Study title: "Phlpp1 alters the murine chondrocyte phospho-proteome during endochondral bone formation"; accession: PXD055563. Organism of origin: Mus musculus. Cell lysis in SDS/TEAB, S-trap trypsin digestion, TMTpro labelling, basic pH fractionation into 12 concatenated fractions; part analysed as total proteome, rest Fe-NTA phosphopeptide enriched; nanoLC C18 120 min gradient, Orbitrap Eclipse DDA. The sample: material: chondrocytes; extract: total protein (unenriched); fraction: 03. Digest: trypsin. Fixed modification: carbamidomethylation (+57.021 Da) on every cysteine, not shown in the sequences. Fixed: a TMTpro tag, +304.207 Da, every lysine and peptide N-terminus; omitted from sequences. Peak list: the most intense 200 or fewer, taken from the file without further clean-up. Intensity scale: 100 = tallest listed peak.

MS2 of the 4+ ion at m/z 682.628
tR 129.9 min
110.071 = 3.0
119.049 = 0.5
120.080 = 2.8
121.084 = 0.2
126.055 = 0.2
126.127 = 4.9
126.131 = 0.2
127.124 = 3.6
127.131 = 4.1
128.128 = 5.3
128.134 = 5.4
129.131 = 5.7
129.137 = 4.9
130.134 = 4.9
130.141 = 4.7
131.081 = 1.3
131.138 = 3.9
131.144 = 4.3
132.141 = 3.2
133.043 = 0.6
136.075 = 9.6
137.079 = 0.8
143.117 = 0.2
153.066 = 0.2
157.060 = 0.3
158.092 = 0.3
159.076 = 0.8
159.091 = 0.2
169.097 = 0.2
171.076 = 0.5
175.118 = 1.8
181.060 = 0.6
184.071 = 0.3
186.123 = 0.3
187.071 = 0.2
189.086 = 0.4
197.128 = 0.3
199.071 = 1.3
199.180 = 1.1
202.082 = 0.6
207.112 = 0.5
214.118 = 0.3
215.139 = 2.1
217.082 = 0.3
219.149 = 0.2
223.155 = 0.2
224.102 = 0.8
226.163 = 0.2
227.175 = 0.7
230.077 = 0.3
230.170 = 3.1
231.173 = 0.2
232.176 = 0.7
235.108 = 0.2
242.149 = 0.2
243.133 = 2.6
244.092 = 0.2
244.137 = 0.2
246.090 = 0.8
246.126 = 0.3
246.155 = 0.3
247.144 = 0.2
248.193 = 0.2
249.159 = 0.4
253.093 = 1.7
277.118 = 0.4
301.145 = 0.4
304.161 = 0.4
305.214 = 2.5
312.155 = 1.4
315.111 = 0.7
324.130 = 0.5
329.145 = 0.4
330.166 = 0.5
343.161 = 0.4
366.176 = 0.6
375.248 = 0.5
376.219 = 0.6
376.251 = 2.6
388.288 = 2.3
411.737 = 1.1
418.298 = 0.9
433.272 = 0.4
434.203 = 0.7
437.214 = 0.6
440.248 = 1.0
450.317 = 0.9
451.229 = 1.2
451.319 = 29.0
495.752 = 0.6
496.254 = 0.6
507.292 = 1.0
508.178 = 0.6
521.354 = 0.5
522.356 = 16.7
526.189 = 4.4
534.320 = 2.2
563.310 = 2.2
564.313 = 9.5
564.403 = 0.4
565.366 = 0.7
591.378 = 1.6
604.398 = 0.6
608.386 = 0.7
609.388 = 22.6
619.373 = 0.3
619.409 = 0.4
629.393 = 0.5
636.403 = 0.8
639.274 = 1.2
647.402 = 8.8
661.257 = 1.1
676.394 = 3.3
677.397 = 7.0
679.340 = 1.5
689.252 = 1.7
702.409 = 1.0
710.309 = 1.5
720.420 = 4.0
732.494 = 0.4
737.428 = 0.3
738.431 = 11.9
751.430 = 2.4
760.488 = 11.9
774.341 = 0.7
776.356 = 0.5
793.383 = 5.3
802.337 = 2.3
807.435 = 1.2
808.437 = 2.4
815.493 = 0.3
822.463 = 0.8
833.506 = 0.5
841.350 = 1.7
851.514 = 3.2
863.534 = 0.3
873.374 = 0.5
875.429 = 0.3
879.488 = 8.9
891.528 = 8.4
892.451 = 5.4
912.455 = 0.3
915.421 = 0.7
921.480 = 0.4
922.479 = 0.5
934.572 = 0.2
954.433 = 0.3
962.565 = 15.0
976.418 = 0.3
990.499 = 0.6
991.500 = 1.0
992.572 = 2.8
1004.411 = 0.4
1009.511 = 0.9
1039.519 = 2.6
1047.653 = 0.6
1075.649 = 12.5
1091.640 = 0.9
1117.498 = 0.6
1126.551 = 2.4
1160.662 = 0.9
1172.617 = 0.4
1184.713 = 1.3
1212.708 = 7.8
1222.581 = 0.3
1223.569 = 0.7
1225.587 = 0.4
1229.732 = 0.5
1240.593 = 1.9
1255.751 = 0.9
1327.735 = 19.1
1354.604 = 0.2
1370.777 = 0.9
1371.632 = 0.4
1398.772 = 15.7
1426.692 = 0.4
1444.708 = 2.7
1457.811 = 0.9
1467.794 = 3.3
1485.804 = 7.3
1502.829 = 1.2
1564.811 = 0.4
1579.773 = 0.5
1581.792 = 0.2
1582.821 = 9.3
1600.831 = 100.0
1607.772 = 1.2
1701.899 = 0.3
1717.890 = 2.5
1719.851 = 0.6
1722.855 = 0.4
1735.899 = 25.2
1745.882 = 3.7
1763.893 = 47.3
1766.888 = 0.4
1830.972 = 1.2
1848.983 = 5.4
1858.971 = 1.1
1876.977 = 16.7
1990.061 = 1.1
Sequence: AGTLIMALHDASDYLLESAK
Probability correct: 99%
Modifications: only the fixed ones
Molecular formula: C109[13C]14H201N25[15N]4O37S
Bonds covered: 19 of 19
Stretches of unproven order: none
Annotated peaks: y(1) 451.319, y(1)(2+) 226.163, y(2) 522.356, y(3) 609.388, y(4) 738.431, y(5) 851.514, b(1) 376.251, b(2) 433.272, b(3) 534.320, b(4) 647.402, b(5) 760.488, b(6) 891.528, b(7) 962.565, b(8) 1075.649, b(9) 1212.708, b(10) 1327.735, b(11) 1398.772, b(12) 1485.804, b(13) 1600.831, b(14) 1763.893, b(15) 1876.977, b(16) 1990.061, y(3)-H2O 591.378, y(4)-H2O 720.420, y(5)-H2O 833.506, b(4)-H2O 629.393, b(12)-H2O 1467.794, b(13)-H2O 1582.821, b(14)-H2O 1745.882, b(15)-H2O 1858.971, a(4) 619.409, a(5) 732.494, a(6) 863.534, a(7) 934.572, a(8) 1047.653, a(9) 1184.713, a(11) 1370.777, a(12) 1457.811, a(14) 1735.899, a(15) 1848.983, internal GT-CO 131.081, internal GT 159.076, internal DA 187.071, internal ES-CO 189.086, internal TL-H2O 197.128, internal ES-H2O 199.071, internal LI-CO 199.180, internal TL 215.139, internal ES 217.082, internal LI 227.175, internal LE 243.133, internal HD 253.093, internal LES-H2O 312.155, internal HDA 324.130, internal LES 330.166, internal LHD 366.176, internal ALHD 437.214, imm. H 110.071, imm. Y 136.075, intact tag 305.214, reporter 126.127, reporter 126.131, reporter 127.124, reporter 127.131, reporter 128.128, reporter 128.134, reporter 129.131, reporter 129.137, reporter 130.134, reporter 130.141, reporter 131.138, reporter 131.144, reporter 132.141, imm. Y isotope 137.079, internal LE isotope 244.137